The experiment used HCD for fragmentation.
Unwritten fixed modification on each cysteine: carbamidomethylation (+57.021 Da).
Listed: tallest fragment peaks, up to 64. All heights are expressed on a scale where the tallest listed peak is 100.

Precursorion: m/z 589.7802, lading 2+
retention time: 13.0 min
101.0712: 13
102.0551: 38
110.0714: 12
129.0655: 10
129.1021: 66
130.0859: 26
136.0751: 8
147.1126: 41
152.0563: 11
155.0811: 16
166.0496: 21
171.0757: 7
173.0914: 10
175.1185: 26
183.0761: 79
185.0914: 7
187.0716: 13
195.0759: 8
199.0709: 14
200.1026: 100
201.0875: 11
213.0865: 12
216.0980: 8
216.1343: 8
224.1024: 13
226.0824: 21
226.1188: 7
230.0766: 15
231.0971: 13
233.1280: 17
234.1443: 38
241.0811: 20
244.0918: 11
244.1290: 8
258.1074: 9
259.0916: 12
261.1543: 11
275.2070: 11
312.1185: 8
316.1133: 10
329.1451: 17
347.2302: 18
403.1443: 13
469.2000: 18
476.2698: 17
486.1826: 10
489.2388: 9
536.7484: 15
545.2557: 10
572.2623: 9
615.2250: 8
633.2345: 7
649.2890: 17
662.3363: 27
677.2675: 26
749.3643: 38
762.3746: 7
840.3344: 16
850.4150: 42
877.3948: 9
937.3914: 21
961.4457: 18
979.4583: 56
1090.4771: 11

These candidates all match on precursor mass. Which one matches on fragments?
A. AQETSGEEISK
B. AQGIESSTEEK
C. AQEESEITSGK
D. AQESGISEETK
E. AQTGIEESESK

It's A: AQETSGEEISK. Matched b and y ions: 10 for A, 3 for B, 5 for C, 5 for D and 4 for E.

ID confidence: 99%
Assigned peaks:
- Q immonium, 101.0712
- E immonium, 102.0551
- y1-H2O, 129.1021
- y1-NH3, 130.0859
- y1, 147.1126
- b2-NH3, 183.0761
- GE internal, 187.0716
- b2, 200.1026
- ET-H2O internal, 213.0865
- y2-H2O, 216.1343
- ET internal, 231.0971
- y2, 234.1443
- EE-H2O internal, 241.0811
- QE internal, 258.1074
- EE internal, 259.0916
- b3-NH3, 312.1185
- GEE internal, 316.1133
- b3, 329.1451
- y3, 347.2302
- SGEE internal, 403.1443
- y4, 476.2698
- y10-H2O^2+, 545.2557
- y6, 662.3363
- y7, 749.3643
- y8, 850.4150
- y9-H2O, 961.4457
- y9, 979.4583
- y10-NH3, 1090.4771
Likely also present: DGGADISQGSDR, charge 2, m/z 589.26; its peaks: y1 175.1185, b3 230.0766, y6 649.2890, y7 762.3746, y8 877.3948